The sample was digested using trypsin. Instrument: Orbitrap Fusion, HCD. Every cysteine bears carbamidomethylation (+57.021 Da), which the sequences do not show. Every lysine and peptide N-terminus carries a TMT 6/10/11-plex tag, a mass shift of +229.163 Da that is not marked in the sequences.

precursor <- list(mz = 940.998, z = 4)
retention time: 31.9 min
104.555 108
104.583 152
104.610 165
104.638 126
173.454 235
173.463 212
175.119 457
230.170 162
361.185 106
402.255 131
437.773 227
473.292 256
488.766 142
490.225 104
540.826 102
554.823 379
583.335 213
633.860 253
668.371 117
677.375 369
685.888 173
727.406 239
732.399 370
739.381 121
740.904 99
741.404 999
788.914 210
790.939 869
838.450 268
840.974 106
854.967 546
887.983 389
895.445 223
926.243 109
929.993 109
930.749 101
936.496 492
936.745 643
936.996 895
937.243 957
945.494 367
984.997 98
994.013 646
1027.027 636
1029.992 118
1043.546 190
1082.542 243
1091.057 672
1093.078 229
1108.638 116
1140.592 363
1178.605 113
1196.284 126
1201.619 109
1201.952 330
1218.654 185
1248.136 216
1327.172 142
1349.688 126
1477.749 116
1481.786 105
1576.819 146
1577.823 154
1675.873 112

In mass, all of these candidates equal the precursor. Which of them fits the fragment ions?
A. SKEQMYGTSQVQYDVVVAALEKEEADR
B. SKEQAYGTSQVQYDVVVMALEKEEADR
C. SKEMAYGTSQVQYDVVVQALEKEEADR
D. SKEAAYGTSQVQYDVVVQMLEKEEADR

SKEAAYGTSQVQYDVVVQMLEKEEADR (D). Ion matches (b and y): 7 for A, 8 for B, 7 for C and 34 for D.

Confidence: very strong
Assigned peaks: 175.119: y1 | 230.170: cleaved tag | 361.185: y3 | 402.255: b3^2 | 437.773: b4^2 | 473.292: b5^2 | 488.766: y6^2 | 490.225: y4 | 554.823: b6^2 | 583.335: b7^2 | 633.860: b8^2 | 668.371: b9-H2O^2 | 677.375: b9^2 | 732.399: b10-H2O^2 | 739.381: y10^2 | 741.404: b10^2 | 788.914: y11^2 | 790.939: b11^2 | 838.450: y12^2 | 854.967: b12^2 | 887.983: y13^2 | 936.496: b13^2 | 936.745: parent-NH3^4 | 936.996: parent-NH3^4+i | 937.243: parent-NH3^4+2i | 945.494: y14^2 | 994.013: b14^2 | 1027.027: y15^2 | 1043.546: b15^2 | 1082.542: y16-NH3^2 | 1091.057: y16^2 | 1093.078: b16^2 | 1108.638: b6 | 1140.592: y17^2 | 1196.284: b26^3 | 1201.619: y8-NH3 | 1218.654: y8 | 1248.136: y19^2 | 1327.172: y21^2 | 1349.688: y9 | 1477.749: y10 | 1576.819: y11 | 1577.823: y11+i